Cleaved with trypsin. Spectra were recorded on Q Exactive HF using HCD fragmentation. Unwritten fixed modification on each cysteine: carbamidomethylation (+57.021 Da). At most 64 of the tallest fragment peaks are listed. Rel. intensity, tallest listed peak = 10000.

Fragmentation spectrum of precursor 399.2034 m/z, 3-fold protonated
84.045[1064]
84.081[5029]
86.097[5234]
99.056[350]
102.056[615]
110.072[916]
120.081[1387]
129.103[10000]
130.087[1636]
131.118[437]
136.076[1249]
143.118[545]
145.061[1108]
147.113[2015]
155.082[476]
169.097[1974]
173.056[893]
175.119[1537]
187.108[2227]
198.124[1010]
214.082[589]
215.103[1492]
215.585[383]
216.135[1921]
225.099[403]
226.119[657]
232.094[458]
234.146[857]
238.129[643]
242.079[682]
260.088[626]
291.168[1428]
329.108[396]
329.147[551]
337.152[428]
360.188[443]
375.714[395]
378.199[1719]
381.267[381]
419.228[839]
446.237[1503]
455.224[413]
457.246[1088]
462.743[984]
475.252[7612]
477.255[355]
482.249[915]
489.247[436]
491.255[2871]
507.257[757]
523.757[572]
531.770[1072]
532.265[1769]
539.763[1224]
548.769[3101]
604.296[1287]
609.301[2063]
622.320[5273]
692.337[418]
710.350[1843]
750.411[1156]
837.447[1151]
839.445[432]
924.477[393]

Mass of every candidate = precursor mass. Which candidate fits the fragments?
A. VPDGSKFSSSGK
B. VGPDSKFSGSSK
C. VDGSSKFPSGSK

Candidate C, VDGSSKFPSGSK.

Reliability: secure, 99%
Identified fragments: y(1)-H2O 129.10 | y(5) 475.25 | y(6) 622.32 | Imm-K-NH3 84.08 | y(11)++ 548.77 | y(10)++ 491.26 | a(2) 187.11 | y(1) 147.11 | y(2)-H2O 216.14 | y(4) 378.20 | y(1)-NH3 130.09 | b(2) 215.10 | y(3) 291.17 | Imm-F 120.08 | y(11)-H2O++ 539.76 | y(7) 750.41 | y(8) 837.45 | internal GS 145.06 | y(5)-H2O 457.25 | y(9)++ 462.74 | y(10)-H2O++ 482.25 | internal DG 173.06 | y(2) 234.15 | y(8)++ 419.23 | internal DGS-H2O 242.08 | y(5)++ 238.13 | internal DGS 260.09 | internal GSS-H2O 214.08 | internal PSGS 329.15 | internal GSS 232.09 | y(4)-H2O 360.19 | y(7)++ 375.71 | y(9) 924.48